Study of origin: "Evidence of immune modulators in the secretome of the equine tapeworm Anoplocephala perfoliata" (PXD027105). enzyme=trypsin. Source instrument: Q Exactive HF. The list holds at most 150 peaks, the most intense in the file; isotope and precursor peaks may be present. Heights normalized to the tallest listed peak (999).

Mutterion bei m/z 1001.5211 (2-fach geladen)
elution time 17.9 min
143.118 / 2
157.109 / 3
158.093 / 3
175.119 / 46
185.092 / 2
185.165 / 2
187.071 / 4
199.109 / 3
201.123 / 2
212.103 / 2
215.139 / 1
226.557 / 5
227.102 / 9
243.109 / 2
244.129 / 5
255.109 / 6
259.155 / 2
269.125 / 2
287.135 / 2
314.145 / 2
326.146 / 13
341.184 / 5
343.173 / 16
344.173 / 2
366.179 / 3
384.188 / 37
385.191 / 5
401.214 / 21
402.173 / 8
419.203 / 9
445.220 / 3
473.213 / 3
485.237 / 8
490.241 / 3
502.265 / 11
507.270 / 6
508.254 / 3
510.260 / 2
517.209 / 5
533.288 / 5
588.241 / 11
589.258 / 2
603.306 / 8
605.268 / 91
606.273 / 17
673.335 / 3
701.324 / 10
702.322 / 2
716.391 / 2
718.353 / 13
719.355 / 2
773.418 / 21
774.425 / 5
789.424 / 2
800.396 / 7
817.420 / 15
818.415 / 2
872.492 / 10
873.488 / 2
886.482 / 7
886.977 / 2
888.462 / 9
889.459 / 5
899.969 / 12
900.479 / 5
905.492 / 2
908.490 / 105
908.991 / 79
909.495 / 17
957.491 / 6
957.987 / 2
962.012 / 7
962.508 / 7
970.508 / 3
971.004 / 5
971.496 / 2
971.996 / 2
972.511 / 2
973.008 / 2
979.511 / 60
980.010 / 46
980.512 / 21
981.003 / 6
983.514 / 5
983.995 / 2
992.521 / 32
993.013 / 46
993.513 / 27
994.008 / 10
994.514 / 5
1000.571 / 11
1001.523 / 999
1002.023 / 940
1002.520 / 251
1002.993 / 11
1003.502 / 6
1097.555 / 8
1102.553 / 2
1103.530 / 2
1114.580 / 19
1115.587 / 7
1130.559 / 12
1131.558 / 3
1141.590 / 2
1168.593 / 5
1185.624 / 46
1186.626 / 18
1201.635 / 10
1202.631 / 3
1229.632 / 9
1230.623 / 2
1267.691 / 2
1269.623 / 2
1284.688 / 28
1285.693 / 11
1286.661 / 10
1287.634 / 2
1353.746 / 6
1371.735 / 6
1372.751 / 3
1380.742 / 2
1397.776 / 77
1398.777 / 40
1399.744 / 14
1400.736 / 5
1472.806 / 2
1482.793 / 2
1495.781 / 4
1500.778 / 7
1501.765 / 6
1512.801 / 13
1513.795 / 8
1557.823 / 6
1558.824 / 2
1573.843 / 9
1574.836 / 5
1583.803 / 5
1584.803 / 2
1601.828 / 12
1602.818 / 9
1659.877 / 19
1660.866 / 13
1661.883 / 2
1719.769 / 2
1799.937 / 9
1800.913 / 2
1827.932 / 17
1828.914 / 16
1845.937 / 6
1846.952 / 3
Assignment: ADRFDLVANQVGLTTPER
Estimated probability: 95%
Other contenders: GERFDIVANQVGLTTPER (5%)
Calculated mass: 2001.0280 Da
Error: -0.2 ppm
Explained intensity: 90%
Bonds covered: 14 of 17
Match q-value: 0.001
Precursor neutral mass: 2001.028 Da
Ion assignments for the leading candidate:
1001.523  p++
1002.023  p++ isotope
1002.520  p++ 2nd isotope
908.490  y16++
605.268  b5
908.991  y16++ isotope
1397.776  y13
1185.624  y11
175.119  y1
993.013  p-NH3++
1398.777  y13 isotope
384.188  y3-NH3
992.521  p-H2O++
1284.688  y12
993.513  p-NH3++ isotope
773.418  y7
401.214  y3
1114.580  y10
1659.877  y15
1186.626  y11 isotope
1827.932  b17
606.273  b5 isotope
909.495  y16++ 2nd isotope
343.173  b3
817.420  b7
1399.744  b13
326.146  b3-NH3
718.353  b6
1512.801  y14
1601.828  b15
1130.559  b10
899.969  y16-NH3++
588.241  b5-NH3
502.265  y4
1285.693  y12 isotope
701.324  b6-NH3
872.492  y8
1286.661  b12
1201.635  a11
994.008  p-NH3++ 2nd isotope
1602.818  b15 isotope
1799.937  a17
1573.843  a15
888.462  b8
1229.632  b11
419.203  internal DRF
227.102  internal PE
603.306  y5
1097.555  y10-NH3
485.237  y4-NH3
1513.795  y14 isotope
1115.587  y10 isotope
800.396  b7-NH3
1500.778  b14
1371.735  a13
957.491  y17-NH3++
1574.836  a15 isotope
1400.736  b13 isotope
983.514  y9-NH3
1583.803  b15-H2O
385.191  y3-NH3 isotope
994.514  p-NH3++ 3rd isotope
774.425  y7 isotope
1168.593  y11-NH3
889.459  b8 isotope
187.071  b2
1495.781  y14-NH3
199.109  internal TP
157.109  y1-H2O
473.213  b4-NH3
158.093  y1-NH3
1131.558  b10 isotope
490.241  b4
1202.631  a11 isotope
719.355  b6 isotope
789.424  a7
1380.742  y13-NH3
873.488  y8 isotope
957.987  y17-NH3++ isotope
344.173  b3 isotope
716.391  y6
243.109  internal NQ
287.135  y2-NH3
1269.623  b12-NH3
1584.803  b15-H2O isotope
1482.793  b14-H2O
702.322  b6-NH3 isotope
314.145  internal ANQ
215.139  internal LT